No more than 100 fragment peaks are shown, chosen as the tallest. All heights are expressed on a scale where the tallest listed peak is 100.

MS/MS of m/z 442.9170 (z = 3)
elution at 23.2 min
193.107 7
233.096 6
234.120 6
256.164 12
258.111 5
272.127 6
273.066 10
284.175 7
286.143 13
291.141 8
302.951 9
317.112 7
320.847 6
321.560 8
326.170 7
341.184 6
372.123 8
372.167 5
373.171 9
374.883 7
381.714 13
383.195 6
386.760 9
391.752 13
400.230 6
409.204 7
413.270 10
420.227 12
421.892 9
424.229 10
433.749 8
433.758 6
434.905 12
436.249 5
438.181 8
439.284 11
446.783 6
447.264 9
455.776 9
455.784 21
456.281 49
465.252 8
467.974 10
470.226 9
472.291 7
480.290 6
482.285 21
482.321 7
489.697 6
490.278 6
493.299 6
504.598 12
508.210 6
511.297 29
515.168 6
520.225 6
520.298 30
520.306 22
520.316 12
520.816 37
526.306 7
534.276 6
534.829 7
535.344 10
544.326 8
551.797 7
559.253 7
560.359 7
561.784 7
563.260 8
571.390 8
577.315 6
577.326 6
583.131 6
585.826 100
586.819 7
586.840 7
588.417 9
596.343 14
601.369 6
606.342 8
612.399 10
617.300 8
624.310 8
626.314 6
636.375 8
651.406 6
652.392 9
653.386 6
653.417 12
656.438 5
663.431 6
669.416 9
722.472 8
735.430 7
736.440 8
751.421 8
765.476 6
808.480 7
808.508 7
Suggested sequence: GVMEQLGIARPR
Probability: 0.99
Bond coverage: 6 of 11 | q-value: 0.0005 | From protein: Neuroendocrine protein 7B2 (Scg5, P12961) | Organism: Mus musculus | Residues the ladder does not order: G1-V2, I8-R12
Marked peaks:
612.399 → y5
669.416 → y6
391.752 → y7^2
455.784 → y8^2
520.306 → y9^2
585.826 → y10^2
482.285 → y4-17
652.392 → y6-17
765.476 → y7-17
511.297 → y9-18^2
577.315 → y10-17^2

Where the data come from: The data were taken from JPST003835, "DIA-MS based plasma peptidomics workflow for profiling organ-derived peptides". The sample analysed here came from Mus musculus. The experiment did not involve protease digestion of the sample. Instrument: timsTOF HT.